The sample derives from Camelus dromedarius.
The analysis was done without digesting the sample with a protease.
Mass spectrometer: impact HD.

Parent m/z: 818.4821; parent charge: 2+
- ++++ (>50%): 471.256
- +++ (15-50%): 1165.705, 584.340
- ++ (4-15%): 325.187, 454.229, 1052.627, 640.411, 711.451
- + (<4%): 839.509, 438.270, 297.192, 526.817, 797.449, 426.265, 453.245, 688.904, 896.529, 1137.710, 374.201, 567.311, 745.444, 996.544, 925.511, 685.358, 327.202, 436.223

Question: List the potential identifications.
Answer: LGRVTIAQGGVLPNIQ (prob. 99%)

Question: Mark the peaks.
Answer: 325.19: internal LPN, 327.20: internal GGVL, 374.20: y3, 438.27: internal LPNI, 453.25: y4-H2O, 454.23: y4-NH3, 471.26: y4, 526.82: b11++, 567.31: y5-NH3, 584.34: y5, 640.41: b6, 688.90: b14++, 711.45: b7, 745.44: b15++, 797.45: y8, 839.51: b8, 896.53: b9, 925.51: y9, 996.54: y10, 1052.63: b11, 1137.71: a12, 1165.71: b12

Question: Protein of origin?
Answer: Histone H2A (Cadr_000005098, A0A5N4ECK2), residues 98 to 113 (shared; other genes: 3).

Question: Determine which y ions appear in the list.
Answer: y3, y4, y5, y8, y9 and y10.